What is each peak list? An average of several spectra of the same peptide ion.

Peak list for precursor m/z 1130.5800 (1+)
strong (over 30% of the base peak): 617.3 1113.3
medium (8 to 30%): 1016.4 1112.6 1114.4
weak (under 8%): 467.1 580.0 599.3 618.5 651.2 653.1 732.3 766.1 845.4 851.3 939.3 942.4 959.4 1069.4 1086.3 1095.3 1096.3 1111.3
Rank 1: NGNIDLTDLR
Confidence: 99%
Close rivals: nothing close
Chemical formula: C46H79N15O18; Calculated monoisotopic mass: 1129.5728 Da; Explained intensity: 33%; Cleavages seen: 4 of 9
Peaks accounted for:
617.3  y(5)
732.3  y(6)
959.4  y(8)
1016.4  y(9)
1112.6  p-H2O

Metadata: The sample was sourced from Escherichia coli. Fragmented by CID. Fragment tolerance: 0.5 m/z.